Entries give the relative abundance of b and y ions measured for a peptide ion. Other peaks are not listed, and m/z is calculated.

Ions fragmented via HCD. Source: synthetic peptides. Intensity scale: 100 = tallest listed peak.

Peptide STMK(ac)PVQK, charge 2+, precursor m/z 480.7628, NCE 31
#1 pic 471.293 / 100 (y4)
#2 pic 641.398 / 48 (y5)
#3 pic 772.439 / 43 (y6)
#4 pic 189.087 / 20 (b2)
#5 pic 275.171 / 14 (y2)
#6 pic 386.723 / 14 (y6^2)
#7 pic 147.113 / 10 (y1)
#8 pic 374.240 / 5 (y3)
#9 pic 321.203 / 3 (y5^2)
#10 pic 437.247 / 3 (y7^2)
#11 pic 490.233 / 2 (b4)
#12 pic 873.486 / 2 (y7)

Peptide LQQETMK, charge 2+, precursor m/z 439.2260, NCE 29
#1 pic 636.302 / 100 (y5)
#2 pic 764.361 / 49 (y6)
#3 pic 242.150 / 41 (b2)
#4 pic 147.113 / 35 (y1)
#5 pic 379.201 / 33 (y3)
#6 pic 508.244 / 21 (y4)
#7 pic 278.153 / 19 (y2)
#8 pic 382.684 / 5 (y6^2)
#9 pic 731.339 / 2 (b6)
#10 pic 370.208 / 1 (b3)

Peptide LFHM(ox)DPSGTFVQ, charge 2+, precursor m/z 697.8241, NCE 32
#1 pic 147.076 / 100 (y1)
#2 pic 246.145 / 44 (y2)
#3 pic 660.281 / 32 (b5)
#4 pic 1002.435 / 25 (b9)
#5 pic 1149.503 / 25 (b10)
#6 pic 501.721 / 19 (b9^2)
#7 pic 398.219 / 16 (b3)
#8 pic 545.254 / 9 (b4)
#9 pic 1248.572 / 9 (b11)
#10 pic 575.255 / 8 (b10^2)
#11 pic 901.387 / 7 (b8)
#12 pic 844.366 / 5 (b7)
#13 pic 422.687 / 3 (b7^2)
#14 pic 451.197 / 3 (b8^2)
#15 pic 261.160 / 2 (b2)
#16 pic 393.213 / 2 (y3)
#17 pic 624.790 / 2 (b11^2)
#18 pic 735.367 / 2 (y7)
#19 pic 757.334 / 2 (b6)

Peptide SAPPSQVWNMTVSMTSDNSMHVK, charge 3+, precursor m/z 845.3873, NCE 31
#1 pic 1018.462 / 100 (y9)
#2 pic 1236.535 / 98 (y11)
#3 pic 917.415 / 71 (y8)
#4 pic 1149.503 / 36 (y10)
#5 pic 383.240 / 35 (y3)
#6 pic 715.356 / 31 (y6)
#7 pic 830.383 / 31 (y7)
#8 pic 1335.603 / 24 (y12)
#9 pic 509.735 / 22 (y9^2)
#10 pic 1188.543 / 18 (y21^2)
#11 pic 147.113 / 16 (y1)
#12 pic 159.076 / 14 (b2)
#13 pic 618.771 / 13 (y11^2)
#14 pic 1436.651 / 13 (y13)
#15 pic 246.181 / 12 (y2)
#16 pic 514.281 / 12 (y4)
#17 pic 601.313 / 9 (y5)
#18 pic 667.341 / 9 (b7)
#19 pic 459.211 / 8 (y8^2)
#20 pic 575.255 / 8 (y10^2)
#21 pic 1140.016 / 8 (y20^2)
#22 pic 668.305 / 7 (y12^2)
#23 pic 256.129 / 6 (b3)
#24 pic 1567.691 / 4 (y14)

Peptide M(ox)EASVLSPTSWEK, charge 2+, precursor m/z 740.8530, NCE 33
#1 pic 277.085 / 100 (b2)
#2 pic 747.367 / 88 (y6)
#3 pic 348.122 / 86 (b3)
#4 pic 834.399 / 84 (y7)
#5 pic 947.483 / 79 (y8)
#6 pic 1133.584 / 58 (y10)
#7 pic 1204.621 / 37 (y11)
#8 pic 1046.552 / 28 (y9)
#9 pic 462.235 / 22 (y3)
#10 pic 549.267 / 22 (y4)
#11 pic 435.154 / 20 (b4)
#12 pic 147.113 / 8 (y1)
#13 pic 276.155 / 8 (y2)
#14 pic 650.314 / 6 (y5)
#15 pic 534.223 / 5 (b5)
#16 pic 1333.663 / 5 (y12)
#17 pic 647.307 / 2 (b6)
#18 pic 734.339 / 2 (b7)

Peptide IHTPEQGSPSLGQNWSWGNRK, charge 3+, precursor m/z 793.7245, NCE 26
#1 pic 1014.488 / 100 (y18^2)
#2 pic 1065.012 / 69 (y19^2)
#3 pic 251.150 / 63 (b2)
#4 pic 352.198 / 47 (b3)
#5 pic 765.384 / 10 (y13^2)
#6 pic 965.961 / 10 (y17^2)
#7 pic 933.469 / 8 (y7)
#8 pic 1047.512 / 8 (y8)
#9 pic 660.358 / 6 (y5)
#10 pic 706.352 / 6 (b6)
#11 pic 747.390 / 6 (y6)
#12 pic 901.440 / 6 (y16^2)
#13 pic 1232.592 / 6 (y10)
#14 pic 1529.761 / 6 (y13)
#15 pic 147.113 / 4 (y1)
#16 pic 474.278 / 4 (y4)
#17 pic 524.260 / 4 (y8^2)
#18 pic 673.342 / 4 (y11^2)
#19 pic 763.373 / 4 (b7)
#20 pic 1034.490 / 4 (b10)

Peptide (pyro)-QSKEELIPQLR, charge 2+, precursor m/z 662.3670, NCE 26
#1 pic 513.314 / 100 (y4)
#2 pic 811.420 / 26 (b7)
#3 pic 626.398 / 23 (y5)
#4 pic 698.336 / 17 (b6)
#5 pic 739.482 / 15 (y6)
#6 pic 456.209 / 12 (b4)
#7 pic 868.525 / 12 (y7)
#8 pic 585.251 / 11 (b5)
#9 pic 997.568 / 8 (y8)
#10 pic 327.166 / 5 (b3)
#11 pic 563.335 / 5 (y9^2)
#12 pic 175.119 / 3 (y1)
#13 pic 288.203 / 2 (y2)
#14 pic 416.262 / 2 (y3)
#15 pic 1149.615 / 1 (b10)

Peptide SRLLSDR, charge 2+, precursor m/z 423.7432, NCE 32
#1 pic 175.119 / 100 (y1)
#2 pic 672.367 / 74 (b6)
#3 pic 603.346 / 65 (y5)
#4 pic 490.262 / 37 (y4)
#5 pic 377.178 / 24 (y3)
#6 pic 470.309 / 16 (b4)
#7 pic 244.140 / 14 (b2)
#8 pic 557.341 / 10 (b5)
#9 pic 357.224 / 7 (b3)
#10 pic 380.227 / 6 (y6^2)
#11 pic 290.146 / 3 (y2)

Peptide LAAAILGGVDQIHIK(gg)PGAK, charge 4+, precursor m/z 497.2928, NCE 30
#1 pic 717.397 / 100 (y13^2)
#2 pic 610.841 / 55 (y10^2)
#3 pic 327.203 / 49 (b4)
#4 pic 440.287 / 30 (b5)
#5 pic 372.224 / 27 (y4)
#6 pic 688.886 / 22 (y12^2)
#7 pic 256.166 / 20 (b3)
#8 pic 864.505 / 17 (y7)
#9 pic 614.362 / 13 (y5)
#10 pic 660.375 / 12 (y11^2)
#11 pic 773.939 / 12 (y14^2)
#12 pic 727.446 / 8 (y6)
#13 pic 185.128 / 7 (b2)
#14 pic 432.756 / 6 (y7^2)
#15 pic 553.327 / 6 (y9^2)
#16 pic 147.113 / 5 (y1)
#17 pic 489.298 / 5 (y8^2)
#18 pic 977.589 / 5 (y8)
#19 pic 218.150 / 2 (y2)
#20 pic 275.171 / 2 (y3)
#21 pic 440.586 / 2 (y11^3)
#22 pic 667.414 / 2 (b8)
#23 pic 1220.675 / 2 (y10)
#24 pic 478.600 / 1 (y13^3)
#25 pic 516.295 / 1 (y14^3)

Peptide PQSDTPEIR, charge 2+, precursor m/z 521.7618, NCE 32
#1 pic 817.405 / 100 (y7)
#2 pic 226.119 / 44 (b2)
#3 pic 615.346 / 42 (y5)
#4 pic 945.464 / 40 (y8)
#5 pic 288.203 / 27 (y2)
#6 pic 514.298 / 24 (y4)
#7 pic 175.119 / 19 (y1)
#8 pic 730.373 / 16 (y6)
#9 pic 428.178 / 7 (b4)
#10 pic 313.151 / 3 (b3)
#11 pic 755.321 / 3 (b7)

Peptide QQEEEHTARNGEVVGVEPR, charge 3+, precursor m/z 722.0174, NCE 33
#1 pic 272.172 / 100 (y2)
#2 pic 954.464 / 63 (y17^2)
#3 pic 760.900 / 47 (y14^2)
#4 pic 692.371 / 43 (y13^2)
#5 pic 557.304 / 34 (y5)
#6 pic 825.421 / 32 (y15^2)
#7 pic 656.373 / 27 (y6)
#8 pic 889.943 / 25 (y16^2)
#9 pic 641.847 / 18 (y12^2)
#10 pic 755.441 / 14 (y7)
#11 pic 1018.493 / 9 (y18^2)
#12 pic 175.119 / 8 (y1)
#13 pic 257.124 / 8 (b2)
#14 pic 606.328 / 7 (y11^2)
#15 pic 705.306 / 7 (b12^2)
#16 pic 941.505 / 6 (y9)
#17 pic 1055.548 / 5 (y10)
#18 pic 946.940 / 3 (b17^2)
#19 pic 401.214 / 2 (y3)
#20 pic 754.840 / 2 (b13^2)
#21 pic 804.374 / 2 (b14^2)
#22 pic 884.484 / 2 (y8)
#23 pic 781.311 / 1 (b6)